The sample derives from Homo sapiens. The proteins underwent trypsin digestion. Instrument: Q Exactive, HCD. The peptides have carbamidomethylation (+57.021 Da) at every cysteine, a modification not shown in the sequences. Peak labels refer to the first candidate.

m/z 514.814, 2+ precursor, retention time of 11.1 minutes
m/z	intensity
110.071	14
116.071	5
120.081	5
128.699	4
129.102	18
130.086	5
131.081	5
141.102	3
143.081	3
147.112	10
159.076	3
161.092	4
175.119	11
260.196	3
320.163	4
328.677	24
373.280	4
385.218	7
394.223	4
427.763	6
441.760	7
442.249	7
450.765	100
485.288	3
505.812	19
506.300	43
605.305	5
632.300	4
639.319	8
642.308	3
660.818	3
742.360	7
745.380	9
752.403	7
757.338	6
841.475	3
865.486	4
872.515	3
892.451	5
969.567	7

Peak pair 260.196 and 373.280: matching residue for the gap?
Gap of 113.084 observed, consistent with residue mass 113.084 for leucine or isoleucine (L/I).

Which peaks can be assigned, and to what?
y1	147.112
y2	260.196
y3	373.280
y7	872.515
b3	385.218
b5^2	328.677
b7^2	441.760
y1-H2O	129.102
y1-NH3	130.086
b5-NH3	639.319
b5-NH3^2	320.163
b6-NH3	752.403
b7-NH3	865.486
precursor-H2O^2	505.812
precursor-NH3^2	506.300

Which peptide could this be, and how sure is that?
RVERDILK (0.99)

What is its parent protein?
Lamina-associated polypeptide 2, isoforms beta/gamma (TMPO, P42167), residues 339 to 346.

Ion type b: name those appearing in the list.
b3, b5 and b7.

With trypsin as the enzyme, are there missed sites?
The missed-cleavage count is 2, with no cut after R1 and R4.

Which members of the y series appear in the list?
y1, y2, y3 and y7.